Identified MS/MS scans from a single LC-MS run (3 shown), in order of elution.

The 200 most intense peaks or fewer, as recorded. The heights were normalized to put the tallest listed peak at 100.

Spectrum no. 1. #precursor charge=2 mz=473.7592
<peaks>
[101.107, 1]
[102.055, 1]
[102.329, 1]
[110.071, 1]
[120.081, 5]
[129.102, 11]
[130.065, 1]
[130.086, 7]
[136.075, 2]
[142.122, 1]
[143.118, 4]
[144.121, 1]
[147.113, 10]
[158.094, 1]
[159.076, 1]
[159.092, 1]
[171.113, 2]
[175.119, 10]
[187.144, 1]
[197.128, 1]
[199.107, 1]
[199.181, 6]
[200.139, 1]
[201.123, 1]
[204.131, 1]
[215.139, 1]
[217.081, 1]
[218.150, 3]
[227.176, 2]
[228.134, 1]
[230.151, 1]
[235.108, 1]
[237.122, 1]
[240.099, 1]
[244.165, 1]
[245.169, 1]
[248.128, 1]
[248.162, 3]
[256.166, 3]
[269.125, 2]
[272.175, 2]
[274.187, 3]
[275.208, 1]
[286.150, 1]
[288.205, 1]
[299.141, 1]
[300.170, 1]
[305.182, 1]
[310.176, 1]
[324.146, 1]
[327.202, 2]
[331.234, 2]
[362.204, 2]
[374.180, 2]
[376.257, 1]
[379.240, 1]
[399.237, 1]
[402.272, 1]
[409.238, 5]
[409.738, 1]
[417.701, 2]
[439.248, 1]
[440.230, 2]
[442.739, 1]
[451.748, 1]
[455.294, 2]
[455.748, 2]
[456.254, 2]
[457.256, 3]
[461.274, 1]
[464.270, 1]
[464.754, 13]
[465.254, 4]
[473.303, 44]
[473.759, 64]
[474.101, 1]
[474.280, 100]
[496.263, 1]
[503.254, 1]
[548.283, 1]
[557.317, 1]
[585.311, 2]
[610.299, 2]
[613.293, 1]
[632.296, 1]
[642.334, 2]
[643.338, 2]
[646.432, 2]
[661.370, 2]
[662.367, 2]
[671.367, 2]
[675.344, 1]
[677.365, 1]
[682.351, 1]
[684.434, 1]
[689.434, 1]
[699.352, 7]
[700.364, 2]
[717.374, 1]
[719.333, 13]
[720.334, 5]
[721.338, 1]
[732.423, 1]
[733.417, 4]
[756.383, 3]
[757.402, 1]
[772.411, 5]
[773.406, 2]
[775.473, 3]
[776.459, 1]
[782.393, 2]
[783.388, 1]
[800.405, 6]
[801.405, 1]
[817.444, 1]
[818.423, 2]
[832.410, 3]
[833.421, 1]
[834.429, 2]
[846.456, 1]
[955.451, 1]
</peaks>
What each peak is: 147.11: y1; 248.16: y2; 305.18: y3; 362.20: y4; 548.28: y5; 661.37: y6; 409.24: y7^2; 286.15: b2; 399.24: b3; 585.31: b4; 642.33: b5; 699.35: b6; 800.41: b7; 129.10: y1-18; 130.09: y1-17; 230.15: y2-18; 269.13: b2-17; 782.39: b7-18; 102.06: a1; 557.32: a4; 671.37: a6; 772.41: a7; 464.75: parent-18^2; 473.76: parent^2; 101.11: immonium K; 159.09: immonium W; 409.74: y7^2 isotope; 465.25: parent-18^2 isotope; 801.41: b7 isotope
Candidates:
1. ERLWGGTK [99%]
Mods: none; Formula: C42H67N13O12; Share of listed intensity explained: 35%; Backbone bonds with an ion: 7 of 7; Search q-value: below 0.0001; Neutral mass: 945.504 Da

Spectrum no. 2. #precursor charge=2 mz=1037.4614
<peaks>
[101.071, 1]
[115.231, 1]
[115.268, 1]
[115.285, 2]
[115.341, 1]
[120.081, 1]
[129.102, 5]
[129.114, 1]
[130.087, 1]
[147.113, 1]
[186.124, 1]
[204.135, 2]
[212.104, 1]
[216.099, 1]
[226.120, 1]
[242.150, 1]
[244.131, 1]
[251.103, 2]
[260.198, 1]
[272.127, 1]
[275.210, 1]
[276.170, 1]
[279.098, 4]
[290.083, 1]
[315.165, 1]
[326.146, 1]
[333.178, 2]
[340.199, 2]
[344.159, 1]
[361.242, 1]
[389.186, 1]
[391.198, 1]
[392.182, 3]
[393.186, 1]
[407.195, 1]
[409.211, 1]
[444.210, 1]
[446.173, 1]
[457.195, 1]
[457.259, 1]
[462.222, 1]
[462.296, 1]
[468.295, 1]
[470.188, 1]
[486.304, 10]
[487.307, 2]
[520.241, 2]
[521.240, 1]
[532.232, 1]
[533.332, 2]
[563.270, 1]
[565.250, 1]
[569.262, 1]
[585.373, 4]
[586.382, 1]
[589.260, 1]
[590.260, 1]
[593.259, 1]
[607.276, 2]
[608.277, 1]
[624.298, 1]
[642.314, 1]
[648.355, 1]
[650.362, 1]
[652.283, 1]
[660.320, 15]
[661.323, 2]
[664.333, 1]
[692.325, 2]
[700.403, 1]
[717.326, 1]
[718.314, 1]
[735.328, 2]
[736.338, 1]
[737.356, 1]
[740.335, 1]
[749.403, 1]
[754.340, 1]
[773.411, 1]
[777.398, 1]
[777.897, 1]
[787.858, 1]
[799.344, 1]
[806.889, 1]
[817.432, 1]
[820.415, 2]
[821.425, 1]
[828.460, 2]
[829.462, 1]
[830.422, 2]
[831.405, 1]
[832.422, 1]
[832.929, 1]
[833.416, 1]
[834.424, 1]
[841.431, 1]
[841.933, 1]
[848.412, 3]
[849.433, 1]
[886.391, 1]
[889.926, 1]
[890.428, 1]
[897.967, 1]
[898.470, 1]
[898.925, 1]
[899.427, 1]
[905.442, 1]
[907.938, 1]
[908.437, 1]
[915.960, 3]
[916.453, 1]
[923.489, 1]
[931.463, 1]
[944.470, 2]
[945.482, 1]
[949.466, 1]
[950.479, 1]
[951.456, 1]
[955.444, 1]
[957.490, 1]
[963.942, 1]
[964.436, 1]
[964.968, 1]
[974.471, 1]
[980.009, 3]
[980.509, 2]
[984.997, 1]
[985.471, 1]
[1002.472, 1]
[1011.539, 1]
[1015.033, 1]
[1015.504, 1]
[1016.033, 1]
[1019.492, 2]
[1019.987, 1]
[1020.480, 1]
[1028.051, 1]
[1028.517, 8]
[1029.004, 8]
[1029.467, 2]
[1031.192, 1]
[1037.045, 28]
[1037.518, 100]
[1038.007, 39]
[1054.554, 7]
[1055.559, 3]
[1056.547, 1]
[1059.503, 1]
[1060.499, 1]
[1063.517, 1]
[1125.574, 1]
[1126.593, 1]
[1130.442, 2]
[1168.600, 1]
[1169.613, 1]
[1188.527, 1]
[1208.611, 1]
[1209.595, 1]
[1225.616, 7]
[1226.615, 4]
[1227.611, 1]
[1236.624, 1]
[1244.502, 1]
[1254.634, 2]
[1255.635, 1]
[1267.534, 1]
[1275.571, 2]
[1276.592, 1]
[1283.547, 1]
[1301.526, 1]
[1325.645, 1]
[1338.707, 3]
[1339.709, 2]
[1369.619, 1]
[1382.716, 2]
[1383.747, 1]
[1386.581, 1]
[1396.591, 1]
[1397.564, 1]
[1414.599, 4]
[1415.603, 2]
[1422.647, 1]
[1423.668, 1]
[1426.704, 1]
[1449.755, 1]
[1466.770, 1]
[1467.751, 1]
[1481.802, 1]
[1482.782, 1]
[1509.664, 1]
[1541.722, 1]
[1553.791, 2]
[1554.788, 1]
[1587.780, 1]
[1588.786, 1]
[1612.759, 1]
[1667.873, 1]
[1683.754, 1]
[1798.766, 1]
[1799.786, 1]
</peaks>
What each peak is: 147.11: y1; 204.14: y2; 333.18: y3; 462.22: y4; 563.27: y5; 660.32: y6; 773.41: y7; 830.42: y8; 944.47: y9; 1059.50: y10; 1188.53: y11; 1275.57: y12; 1422.65: y13; 1509.66: y14; 1683.75: y15; 1798.77: y16; 963.94: y17^2; 276.17: b2; 391.20: b3; 565.25: b4; 652.28: b5; 799.34: b6; 886.39: b7; 1130.44: b9; 1244.50: b10; 1301.53: b11; 1414.60: b12; 129.10: y1-18; 130.09: y1-17; 186.12: y2-18; 315.17: y3-18; 444.21: y4-18; 642.31: y6-18; 1396.59: b12-18; 1397.56: b12-17; 457.20: PTEE internal; 120.08: immonium F; 661.32: y6 isotope; 945.48: y9 isotope; 964.44: y17^2 isotope; 1060.50: y10 isotope; 1415.60: b12 isotope
Candidates:
1. FKDC[+71.0371]SFSEDNGLPTEEGK [90%]
Neutral mass: 2072.908 Da
Further peaks fit a co-eluting peptide: DYLQSQIGNPEGADVPNKK, charge 2, m/z 1037.02; its peaks: 275.21: y2; 279.10: b2; 392.18: b3; 486.30: y4; 520.24: b4; 585.37: y5; 607.28: b5; 700.40: y6; 735.33: b6; 828.46: y8; 848.41: b7; 905.44: b8; 1054.55: y10; 1168.60: y11; 1225.62: y12; 1338.71: y13; 1466.77: y14; 1553.79: y15

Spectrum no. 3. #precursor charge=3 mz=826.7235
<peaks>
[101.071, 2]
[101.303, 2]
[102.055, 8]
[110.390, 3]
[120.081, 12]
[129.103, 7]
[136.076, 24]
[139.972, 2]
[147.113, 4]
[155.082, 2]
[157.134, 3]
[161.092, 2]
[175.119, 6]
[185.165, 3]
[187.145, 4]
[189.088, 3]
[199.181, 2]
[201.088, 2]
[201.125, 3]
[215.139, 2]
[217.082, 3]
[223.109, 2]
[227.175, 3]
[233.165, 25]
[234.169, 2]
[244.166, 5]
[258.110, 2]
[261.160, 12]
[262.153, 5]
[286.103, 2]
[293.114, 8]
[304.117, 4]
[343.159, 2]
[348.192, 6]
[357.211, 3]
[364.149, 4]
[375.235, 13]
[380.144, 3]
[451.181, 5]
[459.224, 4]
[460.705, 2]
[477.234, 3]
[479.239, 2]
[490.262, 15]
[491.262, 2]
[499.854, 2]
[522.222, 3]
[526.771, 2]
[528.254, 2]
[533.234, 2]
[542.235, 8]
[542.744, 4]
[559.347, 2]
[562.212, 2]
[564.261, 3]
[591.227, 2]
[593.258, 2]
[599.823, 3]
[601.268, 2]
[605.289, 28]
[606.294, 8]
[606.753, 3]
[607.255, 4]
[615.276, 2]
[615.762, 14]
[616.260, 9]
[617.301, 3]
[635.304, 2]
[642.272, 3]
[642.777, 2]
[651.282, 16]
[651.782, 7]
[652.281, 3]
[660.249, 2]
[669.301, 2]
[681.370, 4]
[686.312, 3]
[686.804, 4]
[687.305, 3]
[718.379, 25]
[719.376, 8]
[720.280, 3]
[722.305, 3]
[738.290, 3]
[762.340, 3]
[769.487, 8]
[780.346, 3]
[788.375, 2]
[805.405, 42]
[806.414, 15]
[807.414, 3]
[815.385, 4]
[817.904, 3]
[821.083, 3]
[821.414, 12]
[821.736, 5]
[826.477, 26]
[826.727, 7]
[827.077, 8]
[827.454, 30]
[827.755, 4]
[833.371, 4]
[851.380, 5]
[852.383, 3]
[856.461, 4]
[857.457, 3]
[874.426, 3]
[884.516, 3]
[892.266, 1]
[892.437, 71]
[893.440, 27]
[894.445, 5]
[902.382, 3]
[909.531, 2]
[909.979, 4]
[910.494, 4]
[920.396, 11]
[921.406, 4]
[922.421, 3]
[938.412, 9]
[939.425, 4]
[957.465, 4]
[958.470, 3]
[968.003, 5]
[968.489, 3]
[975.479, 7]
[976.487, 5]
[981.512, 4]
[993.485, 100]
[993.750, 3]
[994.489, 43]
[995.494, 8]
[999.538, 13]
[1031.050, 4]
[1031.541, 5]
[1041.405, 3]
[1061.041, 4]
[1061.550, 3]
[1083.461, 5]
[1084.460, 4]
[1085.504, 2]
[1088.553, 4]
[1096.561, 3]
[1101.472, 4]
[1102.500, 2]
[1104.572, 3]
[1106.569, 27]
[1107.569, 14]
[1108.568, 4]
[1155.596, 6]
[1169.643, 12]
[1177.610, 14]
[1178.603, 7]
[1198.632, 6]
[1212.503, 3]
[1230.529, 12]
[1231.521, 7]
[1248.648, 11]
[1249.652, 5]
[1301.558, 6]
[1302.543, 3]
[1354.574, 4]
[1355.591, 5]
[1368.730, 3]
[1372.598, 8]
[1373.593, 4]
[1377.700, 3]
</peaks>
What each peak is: 175.12: y1; 262.15: y2; 375.24: y3; 490.26: y4; 605.29: y5; 718.38: y6; 805.41: y7; 892.44: y8; 993.49: y9; 1106.57: y10; 1177.61: y11; 1248.65: y12; 1377.70: y13; 261.16: b2; 348.19: b3; 477.23: b4; 564.26: b5; 780.35: b7; 851.38: b8; 938.41: b9; 1101.47: b10; 1230.53: b11; 1301.56: b12; 1372.60: b13; 788.38: y7-17; 874.43: y8-18; 975.48: y9-18; 1088.55: y10-18; 459.22: b4-18; 762.34: b7-18; 833.37: b8-18; 920.40: b9-18; 1083.46: b10-18; 1212.50: b11-18; 1354.57: b13-18; 233.17: a2; 826.73: parent^3; 161.09: TS-28 internal; 187.15: IT-28 internal; 189.09: TS internal; 201.09: EA internal; 201.13: SI internal; 215.14: IT internal; 217.08: SE internal; 286.10: SES-18 internal; 293.11: YE internal; 304.12: SES internal; 357.21: AAIT internal; 364.15: FSE internal; 380.14: SYE internal; 451.18: FSES internal; 102.06: immonium E; 120.08: immonium F; 136.08: immonium Y; 234.17: a2 isotope; 491.26: y4 isotope; 606.29: y5 isotope; 719.38: y6 isotope; 806.41: y7 isotope; 807.41: y7 2nd isotope; 852.38: b8 isotope; 893.44: y8 isotope; 894.45: y8 2nd isotope; 921.41: b9-18 isotope; 976.49: y9-18 isotope; 994.49: y9 isotope; 995.49: y9 2nd isotope; 1084.46: b10-18 isotope; 1107.57: y10 isotope; 1108.57: y10 2nd isotope; 1249.65: y12 isotope; 1373.59: b13 isotope
Candidates:
1. LFSESSEASYEAAITSSIDDLSR [99%]
Mods: none; Formula: C105H164N26O43; Share of listed intensity explained: 64%; Backbone bonds with an ion: 20 of 22; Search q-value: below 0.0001; Neutral mass: 2477.149 Da

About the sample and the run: Organisms in this study: Cellulophaga lytica and Pseudosulfitobacter pseudonitzschiae. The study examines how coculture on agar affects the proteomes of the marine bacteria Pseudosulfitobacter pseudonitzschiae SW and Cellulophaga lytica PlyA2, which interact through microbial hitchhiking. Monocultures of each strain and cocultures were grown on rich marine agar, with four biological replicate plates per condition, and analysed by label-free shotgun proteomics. Conditions of this sample: material: cells from agar colonies; medium: RMAR agar (1.2% agar). Digestion protease: trypsin. Acquired on Orbitrap Exploris 480 with HCD.